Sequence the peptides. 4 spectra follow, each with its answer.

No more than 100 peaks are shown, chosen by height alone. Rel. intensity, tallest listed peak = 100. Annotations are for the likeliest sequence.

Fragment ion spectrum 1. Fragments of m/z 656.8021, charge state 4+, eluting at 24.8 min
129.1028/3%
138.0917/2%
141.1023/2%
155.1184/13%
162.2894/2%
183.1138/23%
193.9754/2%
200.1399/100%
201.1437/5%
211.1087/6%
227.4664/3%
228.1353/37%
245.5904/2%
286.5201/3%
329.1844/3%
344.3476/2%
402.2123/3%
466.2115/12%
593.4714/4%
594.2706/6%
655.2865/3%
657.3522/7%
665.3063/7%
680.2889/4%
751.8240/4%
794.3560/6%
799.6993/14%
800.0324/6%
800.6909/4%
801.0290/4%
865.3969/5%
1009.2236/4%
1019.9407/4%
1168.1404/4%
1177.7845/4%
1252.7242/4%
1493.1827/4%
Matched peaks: 466.21 is y4, 594.27 is y5, 665.31 is y6, 794.36 is y7, 865.40 is y8, 1019.94 is y21 2+, 680.29 is y21 3+, 799.70 is y25 3+, 228.14 is b2, 329.18 is b3, 402.21 is y4-CH4SO, 211.11 is b2-NH3, 200.14 is a2, 201.14 is a2 iso1, 800.03 is y25 3+ iso1
Putative peptide: NLTGSLGGGEDKGDGDKSAAEAQGM[Oxidation]SR [probable, 90%]
Calculated mass: 2623.1780 Da
Share of listed intensity explained: 67%
Cleavages seen: 8 of 26
From protein: Complexin-3 (CPLX3, Q8WVH0)
Residues the ladder does not order: N1-L2, G4-L6, G7-A19, G24-R27

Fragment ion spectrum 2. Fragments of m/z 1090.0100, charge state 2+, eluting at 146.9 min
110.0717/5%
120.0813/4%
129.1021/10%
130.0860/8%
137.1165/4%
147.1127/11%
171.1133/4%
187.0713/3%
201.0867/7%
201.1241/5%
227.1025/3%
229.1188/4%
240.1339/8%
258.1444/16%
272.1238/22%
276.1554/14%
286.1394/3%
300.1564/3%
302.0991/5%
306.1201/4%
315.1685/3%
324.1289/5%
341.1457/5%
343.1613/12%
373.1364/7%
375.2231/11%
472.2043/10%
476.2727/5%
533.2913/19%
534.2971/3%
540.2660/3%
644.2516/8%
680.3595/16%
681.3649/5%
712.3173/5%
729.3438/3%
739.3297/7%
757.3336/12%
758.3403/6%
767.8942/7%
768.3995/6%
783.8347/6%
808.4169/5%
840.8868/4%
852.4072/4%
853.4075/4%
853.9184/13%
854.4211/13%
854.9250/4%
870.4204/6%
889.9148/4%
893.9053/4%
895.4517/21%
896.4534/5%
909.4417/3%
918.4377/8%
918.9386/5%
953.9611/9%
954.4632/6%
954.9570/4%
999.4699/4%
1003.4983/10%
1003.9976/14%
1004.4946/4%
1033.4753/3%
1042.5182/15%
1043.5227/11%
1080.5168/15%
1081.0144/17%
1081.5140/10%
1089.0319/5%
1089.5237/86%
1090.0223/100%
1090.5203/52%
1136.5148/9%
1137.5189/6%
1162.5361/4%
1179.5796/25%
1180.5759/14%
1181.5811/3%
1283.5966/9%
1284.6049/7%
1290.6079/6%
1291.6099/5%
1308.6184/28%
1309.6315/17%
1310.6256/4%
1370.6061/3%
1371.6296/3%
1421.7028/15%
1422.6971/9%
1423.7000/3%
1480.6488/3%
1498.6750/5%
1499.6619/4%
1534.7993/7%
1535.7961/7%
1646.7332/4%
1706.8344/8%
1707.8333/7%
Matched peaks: 147.11 is y1, 276.16 is y2, 375.22 is y3, 476.27 is y4, 533.29 is y5, 680.36 is y6, 808.42 is y7, 895.45 is y8, 1042.52 is y9, 1179.58 is y10, 1308.62 is y11, 1421.70 is y12, 1534.80 is y13, 767.89 is y13 2+, 1706.83 is y15, 853.92 is y15 2+, 918.44 is y16 2+, 953.96 is y17 2+, 1003.50 is y18 2+, 272.12 is b3, 343.16 is b4, 472.20 is b5, 644.25 is b7, 757.33 is b8, 870.42 is b9, 999.47 is b10, 1136.51 is b11, 1283.60 is b12, 1370.61 is b13, 1498.68 is b14, 129.10 is y1-H2O, 130.09 is y1-NH3, 258.14 is y2-H2O, 1162.54 is y10-NH3, 1290.61 is y11-H2O, 909.44 is y16-H2O 2+, 739.33 is b8-H2O, 852.41 is b9-H2O, 1480.65 is b14-H2O, 893.91 is b17-NH3 2+, 315.17 is a4, 729.34 is a8, 1080.52 is parent-H2O 2+, 1089.52 is parent 2+, 171.11 is int VA, 187.07 is int EG, 201.09 is int AE, 201.12 is int TV, 229.12 is int DL, 286.14 is int DVA, 300.16 is int VAE, 302.10 is int EGD, 373.14 is int AEGD, 110.07 is immonium H, 120.08 is immonium F, 534.30 is y5 iso1, 681.36 is y6 iso1, 758.34 is b8 iso1, 768.40 is y13 2+ iso1, 853.41 is b9-H2O iso1, 854.42 is y15 2+ iso1, 854.93 is y15 2+ iso2, 896.45 is y8 iso1, 918.94 is y16 2+ iso1, 954.46 is y17 2+ iso1, 954.96 is y17 2+ iso2, 1004.00 is y18 2+ iso1, 1004.49 is y18 2+ iso2, 1043.52 is y9 iso1, 1081.01 is parent-H2O 2+ iso1, 1081.51 is parent-H2O 2+ iso2, 1090.02 is parent 2+ iso1, 1090.52 is parent 2+ iso2, 1137.52 is b11 iso1, 1180.58 is y10 iso1, 1181.58 is y10 iso2, 1284.60 is b12 iso1, 1291.61 is y11-H2O iso1, 1309.63 is y11 iso1, 1310.63 is y11 iso2, 1422.70 is y12 iso1, 1423.70 is y12 iso2, 1535.80 is y13 iso1, 1707.83 is y15 iso1
Putative peptide: GDVAEGDLIEHFSQFGTVEK with an M+1 precursor [probable, 90%]
Calculated mass: 2177.0277 Da
Share of listed intensity explained: 93%
Cleavages seen: 17 of 19
From protein: Heterogeneous nuclear ribonucleoprotein A0 (HNRNPA0, Q13151)
Residues the ladder does not order: G1-D2, G6-D7

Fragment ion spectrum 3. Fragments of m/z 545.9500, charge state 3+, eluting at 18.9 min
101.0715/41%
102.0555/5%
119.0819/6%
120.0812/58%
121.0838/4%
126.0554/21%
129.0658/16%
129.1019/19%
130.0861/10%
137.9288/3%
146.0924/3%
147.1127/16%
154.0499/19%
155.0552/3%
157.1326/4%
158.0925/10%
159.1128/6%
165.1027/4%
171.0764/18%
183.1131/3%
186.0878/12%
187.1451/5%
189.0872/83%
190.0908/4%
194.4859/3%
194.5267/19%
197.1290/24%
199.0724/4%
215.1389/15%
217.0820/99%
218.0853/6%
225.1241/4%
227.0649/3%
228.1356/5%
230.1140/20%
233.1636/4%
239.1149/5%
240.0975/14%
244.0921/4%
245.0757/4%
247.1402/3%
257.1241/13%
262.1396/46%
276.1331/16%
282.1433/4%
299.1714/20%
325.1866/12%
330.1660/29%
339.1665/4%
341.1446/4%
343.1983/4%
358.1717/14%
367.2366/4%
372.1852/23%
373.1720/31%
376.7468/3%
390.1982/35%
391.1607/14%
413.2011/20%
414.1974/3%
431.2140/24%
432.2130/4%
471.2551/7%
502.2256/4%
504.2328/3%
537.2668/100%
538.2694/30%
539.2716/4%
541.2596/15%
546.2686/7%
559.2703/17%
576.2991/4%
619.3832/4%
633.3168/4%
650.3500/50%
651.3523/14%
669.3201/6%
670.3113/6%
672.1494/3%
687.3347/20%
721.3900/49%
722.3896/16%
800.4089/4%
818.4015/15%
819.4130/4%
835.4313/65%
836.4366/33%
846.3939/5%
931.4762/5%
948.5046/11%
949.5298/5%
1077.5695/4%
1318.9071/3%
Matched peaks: 147.11 is y1, 262.14 is y2, 390.20 is y3, 537.27 is y4, 650.35 is y5, 721.39 is y6, 835.43 is y7, 217.08 is b2, 330.17 is b3, 431.21 is b4, 559.27 is b5, 687.33 is b6, 800.41 is b7, 129.10 is y1-H2O, 130.09 is y1-NH3, 372.19 is y3-H2O, 373.17 is y3-NH3, 818.40 is y7-NH3, 199.07 is b2-H2O, 413.20 is b4-H2O, 541.26 is b5-H2O, 669.32 is b6-H2O, 189.09 is a2, 158.09 is int NA-CO, 186.09 is int NA, 187.15 is int LT-CO, 197.13 is int LT-H2O, 215.14 is int LT, 228.14 is int LN, 230.11 is int TQ, 244.09 is int QD, 257.12 is int QQ, 276.13 is int FQ, 299.17 is int LNA, 325.19 is int LTQ-H2O, 343.20 is int LTQ, 358.17 is int TQQ, 391.16 is int FQD, 471.26 is int LTQQ, 101.07 is immonium Q, 102.06 is immonium E, 120.08 is immonium F, 121.08 is immonium F iso1, 190.09 is a2 iso1, 218.09 is b2 iso1, 432.21 is b4 iso1, 538.27 is y4 iso1, 539.27 is y4 iso2, 651.35 is y5 iso1, 722.39 is y6 iso1, 836.44 is y7 iso1
Putative peptide: SELTQQLNALFQDK with an M+1 precursor [probable, 90%]
Calculated mass: 1633.8312 Da
Share of listed intensity explained: 82%
Cleavages seen: 12 of 13
From protein: Apolipoprotein A-IV (APOA4, P06727)
Residues the ladder does not order: S1-E2

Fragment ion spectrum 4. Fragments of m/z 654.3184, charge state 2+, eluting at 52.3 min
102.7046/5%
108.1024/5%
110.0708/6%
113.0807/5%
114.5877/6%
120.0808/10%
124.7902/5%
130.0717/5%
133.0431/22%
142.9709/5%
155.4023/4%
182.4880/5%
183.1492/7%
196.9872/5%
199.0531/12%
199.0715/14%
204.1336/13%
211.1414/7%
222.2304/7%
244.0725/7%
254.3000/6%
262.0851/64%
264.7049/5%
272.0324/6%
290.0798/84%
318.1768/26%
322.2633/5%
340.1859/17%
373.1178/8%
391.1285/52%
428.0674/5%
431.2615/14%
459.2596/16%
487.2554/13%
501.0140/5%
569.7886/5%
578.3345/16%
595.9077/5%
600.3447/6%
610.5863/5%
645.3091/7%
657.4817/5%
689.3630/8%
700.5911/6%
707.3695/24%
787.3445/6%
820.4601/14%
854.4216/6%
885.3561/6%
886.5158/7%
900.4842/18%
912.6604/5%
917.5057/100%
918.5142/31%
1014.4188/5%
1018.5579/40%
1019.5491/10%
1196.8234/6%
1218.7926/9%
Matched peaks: 204.13 is y2, 318.18 is y3, 431.26 is y4, 578.33 is y5, 707.37 is y6, 820.46 is y7, 917.51 is y8, 459.26 is y8 2+, 1018.56 is y9, 290.08 is b2, 391.13 is b3, 689.36 is y6-H2O, 900.48 is y8-NH3, 373.12 is b3-H2O, 133.04 is a1, 262.09 is a2, 645.31 is parent-H2O 2+, 340.19 is int PLE, 487.26 is int PLEF, 120.08 is immonium F, 918.51 is y8 iso1
Putative peptide: C[Carbamidomethyl]ETPLEFLNGK [confident, 99%]
Calculated mass: 1306.6227 Da
Share of listed intensity explained: 72%
Cleavages seen: 8 of 10
From protein: Sushi, von Willebrand factor type A, EGF and pentraxin domain-containing protein 1 (SVEP1, Q4LDE5)
Residues the ladder does not order: C1-E2, G10-K11

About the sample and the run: Sample origin: Homo sapiens. The protease used was trypsin. Fragmentation was done with HCD.